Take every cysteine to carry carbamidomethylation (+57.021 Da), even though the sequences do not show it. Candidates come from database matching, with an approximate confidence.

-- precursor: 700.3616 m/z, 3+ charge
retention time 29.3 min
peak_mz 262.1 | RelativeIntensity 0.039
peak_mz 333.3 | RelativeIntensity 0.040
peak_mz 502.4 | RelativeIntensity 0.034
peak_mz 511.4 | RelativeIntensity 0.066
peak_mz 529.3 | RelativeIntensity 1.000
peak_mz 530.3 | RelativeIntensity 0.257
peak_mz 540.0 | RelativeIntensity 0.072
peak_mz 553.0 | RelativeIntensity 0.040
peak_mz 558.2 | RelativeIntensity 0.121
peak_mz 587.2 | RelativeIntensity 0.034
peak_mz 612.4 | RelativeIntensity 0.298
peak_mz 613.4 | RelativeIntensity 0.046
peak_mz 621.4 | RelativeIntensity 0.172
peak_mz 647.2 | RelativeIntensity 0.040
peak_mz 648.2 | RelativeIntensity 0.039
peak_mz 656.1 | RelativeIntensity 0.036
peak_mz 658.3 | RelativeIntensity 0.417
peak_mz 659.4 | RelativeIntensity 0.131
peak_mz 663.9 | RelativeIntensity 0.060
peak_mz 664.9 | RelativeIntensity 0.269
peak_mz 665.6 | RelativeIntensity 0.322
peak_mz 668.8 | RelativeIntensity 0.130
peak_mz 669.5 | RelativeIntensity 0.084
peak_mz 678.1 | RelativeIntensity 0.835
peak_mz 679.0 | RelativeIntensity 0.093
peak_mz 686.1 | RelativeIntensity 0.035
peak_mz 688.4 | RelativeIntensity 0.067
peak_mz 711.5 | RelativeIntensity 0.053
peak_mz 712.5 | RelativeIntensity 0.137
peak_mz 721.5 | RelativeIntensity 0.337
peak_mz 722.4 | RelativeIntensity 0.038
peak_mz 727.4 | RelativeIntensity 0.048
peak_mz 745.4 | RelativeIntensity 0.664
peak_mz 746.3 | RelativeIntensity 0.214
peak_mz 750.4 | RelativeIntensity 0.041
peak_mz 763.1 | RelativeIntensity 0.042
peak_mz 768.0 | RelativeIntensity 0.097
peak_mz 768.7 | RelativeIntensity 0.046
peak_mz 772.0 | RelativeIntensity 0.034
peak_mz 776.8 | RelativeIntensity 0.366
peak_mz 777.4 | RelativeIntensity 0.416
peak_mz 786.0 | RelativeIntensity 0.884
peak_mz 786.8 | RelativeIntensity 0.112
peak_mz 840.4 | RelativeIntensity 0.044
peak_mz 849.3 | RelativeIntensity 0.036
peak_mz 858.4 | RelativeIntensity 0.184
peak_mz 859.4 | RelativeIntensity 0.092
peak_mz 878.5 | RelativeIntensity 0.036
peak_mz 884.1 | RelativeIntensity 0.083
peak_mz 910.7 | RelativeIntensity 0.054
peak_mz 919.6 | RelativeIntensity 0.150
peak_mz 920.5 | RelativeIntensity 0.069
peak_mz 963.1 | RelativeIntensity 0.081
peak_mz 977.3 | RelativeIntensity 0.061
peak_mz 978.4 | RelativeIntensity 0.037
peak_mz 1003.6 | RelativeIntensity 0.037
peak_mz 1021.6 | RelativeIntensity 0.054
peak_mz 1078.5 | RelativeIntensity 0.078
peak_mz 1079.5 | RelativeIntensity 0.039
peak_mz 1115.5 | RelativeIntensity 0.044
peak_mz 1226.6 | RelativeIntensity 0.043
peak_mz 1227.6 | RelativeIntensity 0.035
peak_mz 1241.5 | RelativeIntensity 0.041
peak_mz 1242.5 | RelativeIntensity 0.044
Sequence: KLESEGAYVTYLSEPVASR
ID confidence: 99%
Theoretical neutral mass: 2098.0582 Da
Mass error: +2.2 ppm
Matched intensity: 72%
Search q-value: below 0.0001
Observed mass: 2098.063 Da
Order not shown by the fragments: K1-E5, G6-Y8, V9-T10, P15-V16
Fragment matches:
y2 +SR: 262.1
y3 +A: 333.3
y5 +PV: 529.3
y6 +E: 658.3
y7 +S: 745.4
y8 +L: 858.4
y9 +Y: 1021.6
b5: 587.2
b8 +GAY: 878.5
b10 +VT: 1078.5
b10^2: 540.0
b11 +Y: 1241.5
b11^2: 621.4
b12^2 +L: 678.1
b13^2 +S: 721.5
b14^2 +E: 786.0
b16^2 +PV: 884.1
b17^2 +A: 919.6
b18^2 +S: 963.1
y7-18: 727.4
y8-18: 840.4
b11-18^2: 612.4
b12-18^2: 668.8
b13-18^2: 712.5
b14-18^2: 776.8
y5+i: 530.3
y6+i: 659.4
y7+i: 746.3
y8+i: 859.4
b10+i: 1079.5

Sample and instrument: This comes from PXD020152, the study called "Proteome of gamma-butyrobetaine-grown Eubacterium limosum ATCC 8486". Sample species: Eubacterium limosum. Experimental condition: strain: ATCC 8486; genome: CP019962.1; material: cells; treatment: gamma-butyrobetaine as growth substrate; dose: 50 mM; medium: defined anaerobic low salt medium. Protease used: trypsin. Spectrometer: Orbitrap Fusion. Fragment m/z values are accurate only to about 0.5.